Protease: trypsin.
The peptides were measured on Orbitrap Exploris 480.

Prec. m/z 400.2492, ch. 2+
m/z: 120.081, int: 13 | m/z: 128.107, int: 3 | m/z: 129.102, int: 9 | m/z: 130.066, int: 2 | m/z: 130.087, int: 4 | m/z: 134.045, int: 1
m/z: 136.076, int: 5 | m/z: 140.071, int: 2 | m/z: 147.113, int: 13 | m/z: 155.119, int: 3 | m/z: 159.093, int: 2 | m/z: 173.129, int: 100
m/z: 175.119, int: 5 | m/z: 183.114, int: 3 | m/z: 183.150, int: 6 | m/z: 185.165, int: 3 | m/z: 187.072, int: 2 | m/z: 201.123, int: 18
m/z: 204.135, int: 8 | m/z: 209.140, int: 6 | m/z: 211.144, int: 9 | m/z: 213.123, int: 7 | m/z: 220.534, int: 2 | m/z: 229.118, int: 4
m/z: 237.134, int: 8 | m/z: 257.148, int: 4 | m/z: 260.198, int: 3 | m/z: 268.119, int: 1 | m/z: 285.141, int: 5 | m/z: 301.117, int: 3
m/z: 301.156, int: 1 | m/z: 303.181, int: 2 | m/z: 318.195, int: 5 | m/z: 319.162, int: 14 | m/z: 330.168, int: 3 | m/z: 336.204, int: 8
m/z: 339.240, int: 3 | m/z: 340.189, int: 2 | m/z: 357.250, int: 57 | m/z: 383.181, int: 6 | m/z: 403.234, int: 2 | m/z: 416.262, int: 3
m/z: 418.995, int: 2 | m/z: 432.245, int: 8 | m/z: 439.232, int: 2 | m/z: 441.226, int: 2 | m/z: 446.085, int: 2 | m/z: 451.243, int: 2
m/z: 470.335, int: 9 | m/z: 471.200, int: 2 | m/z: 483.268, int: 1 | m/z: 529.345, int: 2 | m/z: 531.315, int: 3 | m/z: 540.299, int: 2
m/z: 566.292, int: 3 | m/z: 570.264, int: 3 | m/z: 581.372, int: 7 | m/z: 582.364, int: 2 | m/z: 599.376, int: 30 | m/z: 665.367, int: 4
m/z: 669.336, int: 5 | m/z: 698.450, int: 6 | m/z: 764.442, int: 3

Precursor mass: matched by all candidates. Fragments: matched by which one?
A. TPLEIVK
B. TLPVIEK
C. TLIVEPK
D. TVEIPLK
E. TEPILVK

Which one? D, TVEIPLK.

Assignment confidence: 99%
Fragment annotation: 147.113 y1, 260.198 y2, 357.250 y3, 470.335 y4, 599.376 y5, 698.450 y6, 201.123 b2, 330.168 b3, 540.299 b5, 129.102 y1-H2O, 130.087 y1-NH3, 339.240 y3-H2O, 581.372 y5-H2O, 183.114 b2-H2O, 173.129 a2, 183.150 internal IP-CO, 211.144 internal IP, 229.118 internal VE, 340.189 internal EIP